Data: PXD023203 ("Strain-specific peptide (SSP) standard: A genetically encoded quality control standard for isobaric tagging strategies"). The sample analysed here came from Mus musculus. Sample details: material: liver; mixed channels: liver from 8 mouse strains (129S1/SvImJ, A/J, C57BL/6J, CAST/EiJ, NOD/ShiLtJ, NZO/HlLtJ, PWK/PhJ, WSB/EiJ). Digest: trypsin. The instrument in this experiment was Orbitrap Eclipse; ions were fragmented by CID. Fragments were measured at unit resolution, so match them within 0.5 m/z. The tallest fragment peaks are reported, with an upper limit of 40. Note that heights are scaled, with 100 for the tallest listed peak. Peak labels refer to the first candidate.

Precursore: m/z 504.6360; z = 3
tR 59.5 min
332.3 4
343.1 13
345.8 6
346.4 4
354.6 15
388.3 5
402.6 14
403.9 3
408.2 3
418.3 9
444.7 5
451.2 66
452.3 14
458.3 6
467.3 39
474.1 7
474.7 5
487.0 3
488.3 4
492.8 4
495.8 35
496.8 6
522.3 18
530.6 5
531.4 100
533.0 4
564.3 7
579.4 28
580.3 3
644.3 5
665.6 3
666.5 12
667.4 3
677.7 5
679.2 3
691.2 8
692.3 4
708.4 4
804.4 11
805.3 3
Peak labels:
mz,ion
451.2,y1
522.3,y2
579.4,y3
708.4,y4
354.6,y4(2+)
418.3,b1
804.4,b5
467.3,b6(2+)
495.8,b7(2+)
531.4,b8(2+)
452.3,y1 M+1
580.3,y3 M+1
805.3,b5 M+1
Proposed sequence: [TMTpro]-LSEGLEGAK[TMTpro]
Certainty: 99%
Modifications: a TMTpro tag on the N-terminus and a TMTpro tag on K9
Formula: C54[13C]14H116N12[15N]4O21
Calculated monoisotopic mass: 1510.8852 Da
Mass error: +0.6 ppm
Matched intensity: 70%
Bonds covered: 5 of 8
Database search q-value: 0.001
Protein's organism: Mus musculus